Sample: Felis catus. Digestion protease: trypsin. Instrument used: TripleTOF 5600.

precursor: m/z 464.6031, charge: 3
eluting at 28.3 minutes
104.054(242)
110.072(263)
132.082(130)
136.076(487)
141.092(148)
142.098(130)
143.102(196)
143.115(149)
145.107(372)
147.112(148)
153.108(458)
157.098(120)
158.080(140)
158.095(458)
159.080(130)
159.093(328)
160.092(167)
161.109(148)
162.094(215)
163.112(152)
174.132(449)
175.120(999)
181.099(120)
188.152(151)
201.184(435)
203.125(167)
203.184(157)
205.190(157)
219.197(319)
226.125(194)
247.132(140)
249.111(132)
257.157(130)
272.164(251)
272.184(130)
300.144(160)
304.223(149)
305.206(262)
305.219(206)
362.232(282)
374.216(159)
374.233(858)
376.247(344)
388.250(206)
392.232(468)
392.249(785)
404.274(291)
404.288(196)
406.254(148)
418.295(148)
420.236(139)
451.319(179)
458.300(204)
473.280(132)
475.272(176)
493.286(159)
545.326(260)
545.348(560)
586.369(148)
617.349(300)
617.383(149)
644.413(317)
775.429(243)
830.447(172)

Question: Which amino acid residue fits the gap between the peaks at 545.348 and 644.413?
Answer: Gap of 99.065 observed, consistent with residue mass 99.068 for valine (V).

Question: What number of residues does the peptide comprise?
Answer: Number of residues: 10.

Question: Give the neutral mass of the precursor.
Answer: Taking the proton mass 1.00728 off the m/z and then multiplying by 3 gives 1390.787 Da.

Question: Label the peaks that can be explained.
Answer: 175.120 = y1 +R; 458.300 = y4 +AIV; 545.348 = y5 +S; 644.413 = y6 +V; 392.249 = b1 +(itraq8)-S; 617.349 = b3 +PQ; 158.095 = y1-NH3; 257.157 = y2-NH3; 830.447 = b5-NH3; 272.164 = internal-SAI; 104.054 = imm M

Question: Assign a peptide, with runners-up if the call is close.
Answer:
1) (itraq8)-SPQMVSAIVR [0.99]

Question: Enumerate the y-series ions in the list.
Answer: y1, y4, y5 and y6.

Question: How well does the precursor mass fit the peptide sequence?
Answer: Calculated m/z 464.6043 implies an error of -2.5 ppm.

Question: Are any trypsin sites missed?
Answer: No missed sites.

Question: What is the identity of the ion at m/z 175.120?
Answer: The peak at m/z 175.120 belongs to y1, i.e. the last residue (R), charge 1+.